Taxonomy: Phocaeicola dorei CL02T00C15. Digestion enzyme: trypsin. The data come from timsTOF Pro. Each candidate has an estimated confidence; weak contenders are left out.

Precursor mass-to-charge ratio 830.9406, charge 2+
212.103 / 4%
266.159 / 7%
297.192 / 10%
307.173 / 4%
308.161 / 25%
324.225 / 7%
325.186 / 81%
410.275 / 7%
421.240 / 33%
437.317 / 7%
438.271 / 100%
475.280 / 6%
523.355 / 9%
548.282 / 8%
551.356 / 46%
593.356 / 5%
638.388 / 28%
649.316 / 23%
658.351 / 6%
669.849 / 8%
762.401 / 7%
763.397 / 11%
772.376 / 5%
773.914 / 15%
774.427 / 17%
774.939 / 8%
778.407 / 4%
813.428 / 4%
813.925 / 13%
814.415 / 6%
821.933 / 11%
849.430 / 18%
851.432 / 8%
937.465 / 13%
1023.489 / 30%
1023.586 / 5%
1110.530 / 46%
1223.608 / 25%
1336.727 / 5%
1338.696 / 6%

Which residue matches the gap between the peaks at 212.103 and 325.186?
The spacing comes out at 113.083. That corresponds to leucine or isoleucine (L/I), residue mass 113.084.

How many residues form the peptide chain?
16 residues.

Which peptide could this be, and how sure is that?
* NPIIISSSSLTNSAEK, 0.99

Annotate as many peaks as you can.
649.316 y6 | 762.401 y7 | 849.430 y8 | 1023.489 y10 | 1110.530 y11 | 1223.608 y12 | 773.914 y15^2 | 212.103 b2 | 325.186 b3 | 438.271 b4 | 551.356 b5 | 638.388 b6 | 307.173 b3-H2O | 308.161 b3-NH3 | 421.240 b4-NH3 | 297.192 a3 | 410.275 a4 | 821.933 p-H2O^2